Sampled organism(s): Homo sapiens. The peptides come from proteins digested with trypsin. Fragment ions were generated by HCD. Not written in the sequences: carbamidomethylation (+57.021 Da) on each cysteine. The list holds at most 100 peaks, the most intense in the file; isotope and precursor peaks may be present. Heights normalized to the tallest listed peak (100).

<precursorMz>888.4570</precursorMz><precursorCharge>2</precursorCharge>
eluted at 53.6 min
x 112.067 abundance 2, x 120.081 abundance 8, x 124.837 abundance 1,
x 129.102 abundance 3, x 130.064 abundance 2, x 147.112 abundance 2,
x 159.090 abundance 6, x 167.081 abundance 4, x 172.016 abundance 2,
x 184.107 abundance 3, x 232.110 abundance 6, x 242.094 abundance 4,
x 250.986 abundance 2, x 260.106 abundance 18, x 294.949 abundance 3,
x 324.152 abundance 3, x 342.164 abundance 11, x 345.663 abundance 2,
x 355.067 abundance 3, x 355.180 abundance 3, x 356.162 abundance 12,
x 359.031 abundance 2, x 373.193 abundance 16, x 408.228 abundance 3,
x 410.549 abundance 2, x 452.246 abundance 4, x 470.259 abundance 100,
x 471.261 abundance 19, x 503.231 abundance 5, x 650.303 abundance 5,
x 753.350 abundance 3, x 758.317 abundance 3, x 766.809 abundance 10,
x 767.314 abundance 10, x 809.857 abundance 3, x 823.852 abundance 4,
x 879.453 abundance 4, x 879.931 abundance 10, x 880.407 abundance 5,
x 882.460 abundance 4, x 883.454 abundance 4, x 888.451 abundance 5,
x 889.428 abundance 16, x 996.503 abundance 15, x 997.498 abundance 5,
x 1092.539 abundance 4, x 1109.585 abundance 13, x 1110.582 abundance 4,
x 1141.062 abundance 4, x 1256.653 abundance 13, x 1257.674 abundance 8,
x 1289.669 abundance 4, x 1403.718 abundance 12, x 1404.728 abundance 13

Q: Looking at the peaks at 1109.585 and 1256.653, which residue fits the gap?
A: The two peaks differ by 147.068; this matches phenylalanine (F), residue mass 147.068.

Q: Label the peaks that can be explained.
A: 147.112 y1 +K, 470.259 y4 +PPE, 882.460 y8, 996.503 y9 +N, 1109.585 y10 +L, 1256.653 y11 +F, 260.106 b2 +QM, 373.193 b3 +I, 1403.718 b12, 129.102 y1-H2O, 452.246 y4-H2O, 242.094 b2-H2O, 355.180 b3-H2O, 356.162 b3-NH3, 503.231 b4-NH3, 650.303 b5-NH3, 232.110 a2, 879.453 p-H2O++, 879.931 p-NH3++, 324.152 internal PPE, 408.228 internal IFF, 120.081 immonium F, 471.261 y4 13C, 997.498 y9 13C, 1110.582 y10 13C, 1404.728 b12 13C

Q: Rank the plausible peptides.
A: QMIFFLNGNQLPPEK
ID confidence: 99%

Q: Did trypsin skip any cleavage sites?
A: The peptide contains none.